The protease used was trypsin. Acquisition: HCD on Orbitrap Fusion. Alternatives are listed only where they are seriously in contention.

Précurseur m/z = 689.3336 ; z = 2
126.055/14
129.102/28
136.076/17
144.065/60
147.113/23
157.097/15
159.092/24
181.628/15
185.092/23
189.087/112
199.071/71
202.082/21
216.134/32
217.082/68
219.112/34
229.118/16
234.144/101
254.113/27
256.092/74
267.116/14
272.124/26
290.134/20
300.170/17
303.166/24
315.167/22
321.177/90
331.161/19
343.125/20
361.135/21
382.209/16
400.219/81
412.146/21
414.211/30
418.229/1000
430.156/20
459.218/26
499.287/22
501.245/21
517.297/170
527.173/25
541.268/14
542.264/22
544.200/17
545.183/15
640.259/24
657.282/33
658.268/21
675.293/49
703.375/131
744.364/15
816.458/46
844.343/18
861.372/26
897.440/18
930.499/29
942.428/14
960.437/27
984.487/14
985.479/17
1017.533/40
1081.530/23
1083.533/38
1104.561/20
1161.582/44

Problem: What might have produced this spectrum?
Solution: DTGSSNLWVPSSK, very high, 99%

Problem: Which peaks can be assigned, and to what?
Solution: 129.102 y1-H2O, 147.113 y1, 157.097 int. PS-CO, 159.092 imm(W), 185.092 int. PS, 189.087 a2, 199.071 b2-H2O, 202.082 int. SN, 216.134 y2-H2O, 217.082 b2, 234.144 y2, 254.113 int. PSS-H2O, 256.092 b3-H2O, 272.124 int. PSS, 300.170 int. LW, 303.166 y3-H2O, 315.167 int. SNL, 321.177 y3, 343.125 b4-H2O, 361.135 b4, 400.219 y4-H2O, 414.211 int. NLW, 418.229 y4, 430.156 b5-H2O, 499.287 y5-H2O, 501.245 int. SNLW, 517.297 y5, 544.200 b6-H2O, 545.183 b6-NH3, 657.282 b7-H2O, 658.268 b7-NH3, 675.293 b7, 703.375 y6, 816.458 y7, 844.343 b8-NH3, 861.372 b8, 930.499 y8, 942.428 b9-H2O, 960.437 b9, 1017.533 y9, 1104.561 y10, 1161.582 y11